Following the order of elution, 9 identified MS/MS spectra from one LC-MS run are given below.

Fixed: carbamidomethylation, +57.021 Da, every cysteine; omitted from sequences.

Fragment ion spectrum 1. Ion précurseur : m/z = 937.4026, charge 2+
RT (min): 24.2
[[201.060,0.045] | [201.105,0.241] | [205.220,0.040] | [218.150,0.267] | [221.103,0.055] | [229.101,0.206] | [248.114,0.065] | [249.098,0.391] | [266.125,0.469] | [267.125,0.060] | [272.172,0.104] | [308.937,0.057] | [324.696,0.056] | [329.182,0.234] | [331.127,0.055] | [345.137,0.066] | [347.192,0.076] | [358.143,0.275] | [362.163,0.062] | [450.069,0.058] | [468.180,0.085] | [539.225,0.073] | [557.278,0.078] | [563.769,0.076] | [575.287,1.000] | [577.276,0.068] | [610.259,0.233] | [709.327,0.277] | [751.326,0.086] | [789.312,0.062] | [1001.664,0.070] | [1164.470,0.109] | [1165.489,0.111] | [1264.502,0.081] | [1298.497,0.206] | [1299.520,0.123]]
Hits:
1. HQSDAAVSEEEDPMEAK with an M+1 precursor (prob. 99%)
Intensity explained: 74% | Backbone bonds with an ion: 8 of 16 | Source protein: Uncharacterized protein (LMXM_32_2440, E9B483) | Neutral mass: 1872.791 Da (M+1 peak)
Identified fragments:
- int(PM-CO), 201.105
- y(2), 218.150
- int(PM), 229.101
- b(2)-H2O, 248.114
- b(2)-NH3, 249.098
- b(2), 266.125
- y(3)-H2O, 329.182
- int(QSD), 331.127
- y(3), 347.192
- int(PME), 358.143
- b(4), 468.180
- b(5), 539.225
- y(5)-H2O, 557.278
- y(5), 575.287
- b(6), 610.259
- b(7), 709.327
- y(10), 1164.470

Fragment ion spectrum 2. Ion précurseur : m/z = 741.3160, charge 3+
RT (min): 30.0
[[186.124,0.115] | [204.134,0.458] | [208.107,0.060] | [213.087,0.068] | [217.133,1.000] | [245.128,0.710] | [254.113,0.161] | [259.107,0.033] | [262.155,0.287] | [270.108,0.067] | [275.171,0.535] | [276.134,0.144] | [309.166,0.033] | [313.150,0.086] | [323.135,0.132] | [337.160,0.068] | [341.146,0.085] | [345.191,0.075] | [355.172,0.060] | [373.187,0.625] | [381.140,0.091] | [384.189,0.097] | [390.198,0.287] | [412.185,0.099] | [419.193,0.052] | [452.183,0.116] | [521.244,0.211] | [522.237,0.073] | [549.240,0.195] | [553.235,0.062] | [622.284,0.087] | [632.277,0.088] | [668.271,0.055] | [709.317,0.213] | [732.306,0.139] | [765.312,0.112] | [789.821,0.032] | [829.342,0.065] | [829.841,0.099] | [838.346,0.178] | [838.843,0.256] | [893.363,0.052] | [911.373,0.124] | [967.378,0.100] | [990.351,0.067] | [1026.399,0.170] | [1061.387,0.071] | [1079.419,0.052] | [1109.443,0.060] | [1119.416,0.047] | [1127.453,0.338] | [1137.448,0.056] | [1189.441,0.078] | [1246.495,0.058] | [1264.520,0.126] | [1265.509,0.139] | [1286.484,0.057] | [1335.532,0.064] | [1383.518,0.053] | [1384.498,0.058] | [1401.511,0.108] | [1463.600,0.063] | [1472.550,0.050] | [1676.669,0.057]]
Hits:
1. SSPFQPN(+0.98)GAAHTDSDSTMDAGK (prob. 90%)
Intensity explained: 54% | Backbone bonds with an ion: 15 of 21 | Source protein: Uncharacterized protein (LMXM_19_0520, E9AS04) | Neutral mass: 2220.926 Da
Identified fragments:
- y(2)-H2O, 186.124
- y(2), 204.134
- b(3)-H2O, 254.113
- int(PN(+0.98)G), 270.108
- y(3), 275.171
- int(GAAH), 337.160
- int(QPN(+0.98)), 341.146
- int(PFQ), 373.187
- y(4), 390.198
- int(PN(+0.98)GAA), 412.185
- b(4), 419.193
- y(5), 521.244
- int(PN(+0.98)GAAH), 549.240
- y(6), 622.284
- y(13)++, 668.271
- y(7), 709.317
- y(15)++, 732.306
- y(16)++, 789.821
- y(17)-H2O++, 829.342
- y(17)-NH3++, 829.841
- y(17)++, 838.346
- y(17)++ isotope, 838.843
- y(9)-H2O, 893.363
- y(9), 911.373
- y(10), 1026.399
- y(11)-H2O, 1109.443
- y(11), 1127.453
- y(12)-H2O, 1246.495
- y(12), 1264.520
- y(13), 1335.532
- y(15), 1463.600

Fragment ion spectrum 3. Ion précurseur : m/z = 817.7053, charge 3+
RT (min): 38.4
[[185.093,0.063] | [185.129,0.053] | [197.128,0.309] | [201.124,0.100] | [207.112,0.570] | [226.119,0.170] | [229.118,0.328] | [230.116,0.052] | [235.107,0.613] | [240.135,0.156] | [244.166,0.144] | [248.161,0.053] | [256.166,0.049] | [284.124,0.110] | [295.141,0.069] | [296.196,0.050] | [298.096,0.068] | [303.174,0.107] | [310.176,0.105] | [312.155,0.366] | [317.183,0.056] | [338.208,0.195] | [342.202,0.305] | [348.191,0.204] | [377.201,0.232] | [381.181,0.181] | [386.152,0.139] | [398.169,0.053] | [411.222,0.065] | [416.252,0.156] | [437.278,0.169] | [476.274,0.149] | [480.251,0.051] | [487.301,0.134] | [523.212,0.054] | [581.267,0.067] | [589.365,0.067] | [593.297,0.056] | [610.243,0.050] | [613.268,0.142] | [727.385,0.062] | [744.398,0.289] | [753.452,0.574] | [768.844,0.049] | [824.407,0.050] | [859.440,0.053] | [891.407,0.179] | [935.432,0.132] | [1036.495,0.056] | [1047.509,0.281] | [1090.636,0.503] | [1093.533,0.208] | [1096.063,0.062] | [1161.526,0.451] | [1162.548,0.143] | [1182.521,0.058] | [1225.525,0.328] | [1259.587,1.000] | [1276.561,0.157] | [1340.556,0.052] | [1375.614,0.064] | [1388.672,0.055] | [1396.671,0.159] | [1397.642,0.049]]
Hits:
1. YALAYSPQCHPDSTDQEALQR with an M+1 precursor (prob. 99%)
Intensity explained: 36% | Backbone bonds with an ion: 11 of 20 | Source protein: Heat shock protein-like protein (LMXM_31_1940, E9B2X2) | Neutral mass: 2450.094 Da (M+1 peak)
Identified fragments:
- a(2), 207.112
- b(2), 235.107
- int(ALA), 256.166
- y(2), 303.174
- b(3), 348.191
- int(PQC), 386.152
- y(4), 487.301
- int(PQCH), 523.212
- y(6)-NH3, 727.385
- y(6), 744.398
- y(7), 859.440
- y(15)++, 891.407
- y(9), 1047.509
- y(10), 1162.548
- y(11), 1259.587
- y(12), 1396.671

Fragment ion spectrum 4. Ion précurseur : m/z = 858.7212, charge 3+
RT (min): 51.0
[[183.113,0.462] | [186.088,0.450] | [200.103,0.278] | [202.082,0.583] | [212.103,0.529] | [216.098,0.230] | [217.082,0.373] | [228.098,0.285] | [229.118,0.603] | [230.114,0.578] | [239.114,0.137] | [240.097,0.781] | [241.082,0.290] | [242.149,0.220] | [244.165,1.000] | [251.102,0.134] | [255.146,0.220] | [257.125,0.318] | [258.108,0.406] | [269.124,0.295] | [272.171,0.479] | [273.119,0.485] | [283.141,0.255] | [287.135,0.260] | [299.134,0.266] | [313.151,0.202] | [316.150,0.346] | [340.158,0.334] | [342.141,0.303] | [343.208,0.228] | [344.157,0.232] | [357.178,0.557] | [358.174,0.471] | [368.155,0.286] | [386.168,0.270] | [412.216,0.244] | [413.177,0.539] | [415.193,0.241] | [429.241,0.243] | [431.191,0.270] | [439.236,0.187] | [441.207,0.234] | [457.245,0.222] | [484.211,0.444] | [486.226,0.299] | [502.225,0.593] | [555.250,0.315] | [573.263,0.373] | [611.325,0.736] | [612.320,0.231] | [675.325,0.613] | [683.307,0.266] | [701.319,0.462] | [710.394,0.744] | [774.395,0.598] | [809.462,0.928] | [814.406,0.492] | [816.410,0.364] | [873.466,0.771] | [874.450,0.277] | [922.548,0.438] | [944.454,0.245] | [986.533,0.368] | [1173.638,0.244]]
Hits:
1. SGGASAAAQITSGSMNADYAASTQQEV with an M+1 precursor (prob. 85%)
Intensity explained: 39% | Backbone bonds with an ion: 7 of 26 | Source protein: Paraflagellar rod protein 1D (LMXM_08_29_1760, E9ALP7) | Neutral mass: 2573.142 Da (M+1 peak)
Identified fragments:
- int(GGA), 186.088
- b(3), 202.082
- int(ASA-H2O), 212.103
- int(GAS), 216.098
- y(2)-H2O, 229.118
- int(ASA), 230.114
- b(4), 273.119
- int(GASA), 287.135
- int(TQQ-H2O), 340.158
- b(5)-H2O, 342.141
- y(3)-H2O, 357.178
- int(TQQ), 358.174
- int(QQE-H2O), 368.155
- int(QQE), 386.168
- b(6)-H2O, 413.177
- b(6), 431.191
- b(7)-H2O, 484.211
- b(7), 502.225
- b(8)-H2O, 555.250
- b(8), 573.263
- b(9)-H2O, 683.307
- b(9), 701.319
- b(10), 814.406

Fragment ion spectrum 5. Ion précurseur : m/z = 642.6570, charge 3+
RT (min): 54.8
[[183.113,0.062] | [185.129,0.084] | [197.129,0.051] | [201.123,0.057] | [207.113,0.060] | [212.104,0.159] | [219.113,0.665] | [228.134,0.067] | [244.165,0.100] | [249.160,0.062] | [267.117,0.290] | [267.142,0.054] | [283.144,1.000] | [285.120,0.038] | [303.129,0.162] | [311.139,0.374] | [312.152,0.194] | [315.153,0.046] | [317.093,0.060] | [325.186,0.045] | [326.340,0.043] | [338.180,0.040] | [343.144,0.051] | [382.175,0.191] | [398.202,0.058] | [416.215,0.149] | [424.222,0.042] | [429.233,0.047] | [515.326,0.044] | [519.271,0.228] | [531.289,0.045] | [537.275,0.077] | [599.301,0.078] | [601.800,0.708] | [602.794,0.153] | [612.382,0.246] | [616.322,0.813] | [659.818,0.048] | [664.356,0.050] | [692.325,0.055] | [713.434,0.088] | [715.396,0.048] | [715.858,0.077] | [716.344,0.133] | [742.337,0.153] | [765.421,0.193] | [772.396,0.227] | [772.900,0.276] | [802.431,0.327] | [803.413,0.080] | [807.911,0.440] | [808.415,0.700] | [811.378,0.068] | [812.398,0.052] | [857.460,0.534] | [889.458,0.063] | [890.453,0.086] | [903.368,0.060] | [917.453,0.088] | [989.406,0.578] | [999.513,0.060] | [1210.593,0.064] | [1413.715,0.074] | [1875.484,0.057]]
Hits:
1. FYAILDERDSVPGGMVR with an M+1 precursor (prob. 99%)
Intensity explained: 54% | Backbone bonds with an ion: 11 of 16 | Source protein: EF-hand domain-containing protein (LMXM_08_1120, E9AMI2) | Neutral mass: 1924.949 Da (M+1 peak)
Identified fragments:
- int(AI), 185.129
- int(VP), 197.129
- int(PGG), 212.104
- a(2), 283.144
- b(2), 311.139
- int(PGGM), 343.144
- b(3), 382.175
- y(5), 519.271
- y(10)++, 537.275
- y(6)-NH3, 599.301
- y(11)++, 601.800
- y(6), 616.322
- y(7), 715.396
- y(13)++, 715.858
- y(14)++, 772.396
- y(14)++ isotope, 772.900
- y(8), 802.431
- y(15)++, 807.911
- y(15)++ isotope, 808.415
- y(16)++, 889.458
- y(9), 917.453

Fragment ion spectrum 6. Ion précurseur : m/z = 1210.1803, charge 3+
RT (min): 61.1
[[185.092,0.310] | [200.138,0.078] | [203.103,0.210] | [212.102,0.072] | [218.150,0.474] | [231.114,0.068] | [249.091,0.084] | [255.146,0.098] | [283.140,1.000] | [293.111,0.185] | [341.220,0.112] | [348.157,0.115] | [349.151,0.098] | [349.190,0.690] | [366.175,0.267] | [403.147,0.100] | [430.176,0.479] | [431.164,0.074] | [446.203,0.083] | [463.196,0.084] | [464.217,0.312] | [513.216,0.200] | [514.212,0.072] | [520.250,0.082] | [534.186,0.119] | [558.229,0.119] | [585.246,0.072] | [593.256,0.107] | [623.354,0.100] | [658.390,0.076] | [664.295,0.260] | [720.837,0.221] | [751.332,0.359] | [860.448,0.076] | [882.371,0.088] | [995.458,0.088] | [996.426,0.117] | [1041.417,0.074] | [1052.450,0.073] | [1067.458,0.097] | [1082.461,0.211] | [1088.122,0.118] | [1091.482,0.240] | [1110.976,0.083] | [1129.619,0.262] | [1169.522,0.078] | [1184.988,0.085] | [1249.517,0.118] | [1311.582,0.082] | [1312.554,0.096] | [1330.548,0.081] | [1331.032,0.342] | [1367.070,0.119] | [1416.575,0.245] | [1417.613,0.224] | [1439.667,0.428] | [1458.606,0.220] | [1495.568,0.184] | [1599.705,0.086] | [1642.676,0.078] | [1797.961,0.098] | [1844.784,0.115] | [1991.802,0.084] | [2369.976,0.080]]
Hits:
1. TTYPGQM(+15.99)TAYEFTEFCEDNRSSLMSAEDMAK with an M+2 precursor (prob. 85%)
2. TTYPGQM(+15.99)TAYEFTEFCEDN(+0.98)RSSLMSAEDMAK with an M+1 precursor (prob. 15%)
Deamidation and a 13C precursor both add about 1 Da.
Intensity explained: 52% | Backbone bonds with an ion: 15 of 30 | Source protein: I/6 autoantigen-like protein (LMXM_22_1460, E9AVX8) | Neutral mass: 3627.519 Da (M+2 peak)
Identified fragments (best match):
- b(2)-H2O, 185.092
- y(2)-H2O, 200.138
- b(2), 203.103
- y(2), 218.150
- int(PGQ), 283.140
- b(3)-H2O, 348.157
- y(3), 349.190
- int(SAED), 403.147
- int(PGQM(+15.99)), 430.176
- y(4)-H2O, 446.203
- y(4), 464.217
- b(5), 520.250
- y(5), 593.256
- y(6), 664.295
- y(7), 751.332
- y(8), 882.371
- y(9), 995.458
- y(19)++, 1110.976
- y(11), 1169.522
- y(22)++, 1330.548
- y(24)++, 1416.575
- y(13), 1439.667

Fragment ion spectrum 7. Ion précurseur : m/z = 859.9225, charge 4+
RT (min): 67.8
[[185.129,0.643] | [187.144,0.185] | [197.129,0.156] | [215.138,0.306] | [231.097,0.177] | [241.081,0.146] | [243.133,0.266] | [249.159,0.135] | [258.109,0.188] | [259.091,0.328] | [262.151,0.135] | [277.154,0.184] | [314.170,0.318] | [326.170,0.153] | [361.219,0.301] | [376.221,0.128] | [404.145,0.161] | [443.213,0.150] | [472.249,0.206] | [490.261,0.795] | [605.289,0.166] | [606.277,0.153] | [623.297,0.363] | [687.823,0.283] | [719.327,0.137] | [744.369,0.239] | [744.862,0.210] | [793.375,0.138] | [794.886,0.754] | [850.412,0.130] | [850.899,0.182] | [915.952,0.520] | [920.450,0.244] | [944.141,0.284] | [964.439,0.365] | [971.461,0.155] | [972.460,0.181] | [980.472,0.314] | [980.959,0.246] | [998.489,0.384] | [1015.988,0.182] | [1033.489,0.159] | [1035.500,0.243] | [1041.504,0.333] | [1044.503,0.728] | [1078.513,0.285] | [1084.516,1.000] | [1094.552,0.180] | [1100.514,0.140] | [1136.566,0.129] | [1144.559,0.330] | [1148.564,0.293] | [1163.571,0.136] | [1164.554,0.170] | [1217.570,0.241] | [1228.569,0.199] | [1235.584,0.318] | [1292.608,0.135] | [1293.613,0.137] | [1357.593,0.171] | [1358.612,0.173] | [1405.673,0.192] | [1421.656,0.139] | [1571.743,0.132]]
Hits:
1. AIEEYASRLDSLGAELETIEQQNRNDEVSR with an M+1 precursor (prob. 99%)
Intensity explained: 79% | Backbone bonds with an ion: 20 of 29 | Source protein: Uncharacterized protein (LMXM_34_3720, E9B6Q0) | Neutral mass: 3435.661 Da (M+1 peak)
Identified fragments:
- b(2), 185.129
- int(TI-CO), 187.144
- int(TI-H2O), 197.129
- int(TI), 215.138
- int(ET), 231.097
- int(EE-H2O), 241.081
- int(IE), 243.133
- int(EQ), 258.109
- int(EE), 259.091
- y(2), 262.151
- b(3), 314.170
- y(3), 361.219
- b(4), 443.213
- y(4)-H2O, 472.249
- y(4), 490.261
- y(5), 605.289
- b(5), 606.277
- y(10)++, 623.297
- y(11)++, 687.823
- y(6), 719.327
- y(12)++, 744.369
- y(13)++, 794.886
- y(14)-H2O++, 850.412
- y(14)-NH3++, 850.899
- y(15)++, 915.952
- b(8), 920.450
- y(25)+++, 944.141
- y(8)-H2O, 971.461
- y(8)-NH3, 972.460
- y(16)++, 980.472
- y(26)+++, 998.489
- y(17)++, 1015.988
- y(18)-H2O++, 1035.500
- y(27)+++, 1041.504
- y(18)++, 1044.503
- y(28)+++, 1084.516
- y(9)-NH3, 1100.514
- y(20)++, 1144.559
- b(10), 1148.564
- b(11)-H2O, 1217.570
- y(10)-NH3, 1228.569
- b(11), 1235.584
- y(11)-NH3, 1357.593
- y(13)-NH3, 1571.743

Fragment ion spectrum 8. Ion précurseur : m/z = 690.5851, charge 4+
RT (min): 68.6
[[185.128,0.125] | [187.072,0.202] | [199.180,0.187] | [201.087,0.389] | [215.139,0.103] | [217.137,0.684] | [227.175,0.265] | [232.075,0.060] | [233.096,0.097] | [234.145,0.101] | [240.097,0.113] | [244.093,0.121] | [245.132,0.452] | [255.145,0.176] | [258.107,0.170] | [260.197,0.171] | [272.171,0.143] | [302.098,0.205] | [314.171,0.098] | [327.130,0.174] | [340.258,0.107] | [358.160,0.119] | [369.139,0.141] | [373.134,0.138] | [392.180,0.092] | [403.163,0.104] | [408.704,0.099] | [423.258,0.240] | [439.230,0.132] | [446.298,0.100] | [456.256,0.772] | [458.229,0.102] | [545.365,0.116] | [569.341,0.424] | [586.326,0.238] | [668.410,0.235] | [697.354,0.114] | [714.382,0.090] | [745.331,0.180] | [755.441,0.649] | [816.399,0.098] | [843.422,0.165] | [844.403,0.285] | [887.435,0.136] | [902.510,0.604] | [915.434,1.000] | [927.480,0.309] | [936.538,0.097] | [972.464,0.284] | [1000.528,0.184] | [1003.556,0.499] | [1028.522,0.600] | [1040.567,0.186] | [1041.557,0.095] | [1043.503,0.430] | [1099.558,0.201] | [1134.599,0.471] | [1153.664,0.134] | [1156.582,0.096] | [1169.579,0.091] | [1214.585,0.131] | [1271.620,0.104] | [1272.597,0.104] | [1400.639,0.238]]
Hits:
1. ACEIRDVAIADGEMAIAEEQYYIK with an M+1 precursor (prob. 99%)
Intensity explained: 39% | Backbone bonds with an ion: 17 of 23 | Source protein: Paraflagellar rod protein 2C (LMXM_16_1430, E9AQV6) | Neutral mass: 2758.311 Da (M+1 peak)
Identified fragments:
- b(2), 232.075
- int(ADG), 244.093
- y(2), 260.197
- int(DGE), 302.098
- int(IAE), 314.171
- int(ADGE), 373.134
- int(CEI), 403.163
- y(3), 423.258
- b(8)++, 458.229
- y(4), 586.326
- y(5)-NH3, 697.354
- y(5), 714.382
- b(6), 745.331
- a(7), 816.399
- y(6), 843.422
- b(7), 844.403
- a(8), 887.435
- b(8), 915.434
- y(7), 972.464
- a(9), 1000.528
- b(9), 1028.522
- y(8), 1043.503
- b(10), 1099.558
- y(9), 1156.582
- b(11), 1214.585
- b(12), 1271.620
- b(13), 1400.639

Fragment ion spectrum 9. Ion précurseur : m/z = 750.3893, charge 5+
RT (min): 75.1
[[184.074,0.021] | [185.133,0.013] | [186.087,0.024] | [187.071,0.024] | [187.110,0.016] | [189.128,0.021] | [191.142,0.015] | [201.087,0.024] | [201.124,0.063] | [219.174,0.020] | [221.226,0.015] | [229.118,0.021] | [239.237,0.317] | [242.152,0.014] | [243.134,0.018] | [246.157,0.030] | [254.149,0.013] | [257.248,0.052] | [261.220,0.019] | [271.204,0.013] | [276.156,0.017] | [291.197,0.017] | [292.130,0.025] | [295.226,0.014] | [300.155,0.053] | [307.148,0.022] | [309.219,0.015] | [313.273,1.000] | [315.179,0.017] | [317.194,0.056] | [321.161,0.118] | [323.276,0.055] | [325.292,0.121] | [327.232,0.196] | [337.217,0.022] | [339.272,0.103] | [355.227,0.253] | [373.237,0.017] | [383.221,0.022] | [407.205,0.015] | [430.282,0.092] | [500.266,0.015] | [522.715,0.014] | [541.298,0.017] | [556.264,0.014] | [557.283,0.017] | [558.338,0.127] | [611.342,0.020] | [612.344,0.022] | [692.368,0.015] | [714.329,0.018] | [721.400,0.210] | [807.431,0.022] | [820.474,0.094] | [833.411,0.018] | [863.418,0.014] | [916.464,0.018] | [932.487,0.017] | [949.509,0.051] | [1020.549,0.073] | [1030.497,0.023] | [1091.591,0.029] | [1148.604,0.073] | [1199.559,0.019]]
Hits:
1. LSEQVLHHKDEQDSLALDIEGLQGAAEVYQLAAR with an M+1 precursor (prob. 85%)
Intensity explained: 25% | Backbone bonds with an ion: 13 of 33 | Source protein: Uncharacterized protein (LMXM_32_2440, E9B483) | Neutral mass: 3746.910 Da (M+1 peak)
Identified fragments:
- b(2), 201.124
- y(2), 246.157
- int(ALD), 300.155
- y(3), 317.194
- y(4), 430.282
- b(5), 557.283
- y(5), 558.338
- y(6), 721.400
- b(7), 807.431
- y(7), 820.474
- y(8)-NH3, 932.487
- y(8), 949.509
- y(9), 1020.549
- y(10), 1091.591
- y(11), 1148.604

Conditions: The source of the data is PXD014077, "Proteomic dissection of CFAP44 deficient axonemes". Taxon: Leishmania mexicana MHOM/GT/2001/U1103. Sample details: strain: MHOM/GT/2001/U1103 Cas9 T7; material: flagellar skeletons (axonemes) of promastigotes; genotype: parental (Cas9 T7); extract: detergent- and salt-insoluble flagellar skeleton fraction. Protein digestion was performed with trypsin. The fragmentation method was HCD, and the measurements were made on Q Exactive.